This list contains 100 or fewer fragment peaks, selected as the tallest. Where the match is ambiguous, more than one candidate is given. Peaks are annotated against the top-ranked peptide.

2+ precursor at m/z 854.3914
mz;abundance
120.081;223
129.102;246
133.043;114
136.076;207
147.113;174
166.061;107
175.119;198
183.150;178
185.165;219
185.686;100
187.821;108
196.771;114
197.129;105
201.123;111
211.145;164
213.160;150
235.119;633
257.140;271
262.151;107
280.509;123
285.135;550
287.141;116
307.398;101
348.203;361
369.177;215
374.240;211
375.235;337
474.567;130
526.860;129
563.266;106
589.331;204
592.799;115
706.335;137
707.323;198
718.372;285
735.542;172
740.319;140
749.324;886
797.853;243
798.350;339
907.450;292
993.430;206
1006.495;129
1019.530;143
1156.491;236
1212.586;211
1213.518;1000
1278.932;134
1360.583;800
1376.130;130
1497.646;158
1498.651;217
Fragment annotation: 1213.518 (y10); 749.324 (y12 2+); 1360.583 (y11); 235.119 (internal PH); 285.135 (internal HF); 348.203 (b3); 798.350 (y13 2+ isotope); 375.235 (y3); 718.372 (y6); 257.140 (internal HF-CO); 797.853 (y13 2+); 1156.491 (y9); 120.081 (Imm-F); 1498.651 (y12 isotope); 136.076 (Imm-Y); 993.430 (y8); 589.331 (y5); 175.119 (y1); 183.150 (a2); 211.145 (b2); 1497.646 (y12); 740.319 (y12-H2O 2+); 133.043 (Imm-C(cam)); 201.123 (internal LS); 262.151 (y2)
Suggested sequence: IPHFGYC(+57.02)DEVDLSR - 99%
Modified residues: carbamidomethylation on C7 | Calculated monoisotopic mass: 1706.7723 Da | Precursor mass error: -2.3 ppm | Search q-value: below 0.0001 | Taxon: Dicentrarchus labrax

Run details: Sample origin: Dicentrarchus labrax. Cleavage enzyme: trypsin. Mass spectrometer used: Q Exactive.